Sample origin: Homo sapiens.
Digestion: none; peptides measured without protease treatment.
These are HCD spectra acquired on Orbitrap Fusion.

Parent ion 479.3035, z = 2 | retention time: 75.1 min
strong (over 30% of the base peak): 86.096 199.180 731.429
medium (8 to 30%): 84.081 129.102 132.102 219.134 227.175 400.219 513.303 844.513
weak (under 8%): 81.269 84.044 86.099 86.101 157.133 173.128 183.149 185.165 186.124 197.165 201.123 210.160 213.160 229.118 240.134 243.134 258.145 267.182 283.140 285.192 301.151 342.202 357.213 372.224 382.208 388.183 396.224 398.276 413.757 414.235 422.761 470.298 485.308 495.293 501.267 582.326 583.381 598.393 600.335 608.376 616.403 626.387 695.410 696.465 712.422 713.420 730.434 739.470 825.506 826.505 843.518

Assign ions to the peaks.
132.102  y1 +L
219.134  y2 +S
616.403  y6
731.429  y7 +D
844.513  y8 +L
422.761  y8++
227.175  b2 +LL
342.202  b3 +D
626.387  b6 +GKV
739.470  b7 +L
826.505  b8 +S
413.757  b8++
201.123  y2-H2O
598.393  y6-H2O
713.420  y7-H2O
357.213  y7-H2O++
608.376  b6-H2O
199.180  a2
470.298  precursor-H2O++
185.165  internal VL-CO
186.124  internal GK
213.160  internal VL
229.118  internal LD
285.192  internal GKV
301.151  internal DGK
398.276  internal GKVL
400.219  internal DGKV
414.235  internal LDGK
84.081  imm K-NH3
86.096  imm L/I

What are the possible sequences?
LLDGKVLSL
Estimated probability: 99%

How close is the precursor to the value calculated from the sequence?
Computed m/z 479.3026, giving +1.9 ppm error.

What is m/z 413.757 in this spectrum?
m/z 413.757 = b8++; the first 8 residues (LLDGKVLS), charge 2+.

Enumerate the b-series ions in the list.
b2, b3, b6, b7 and b8.

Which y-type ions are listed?
y1, y2, y6, y7 and y8.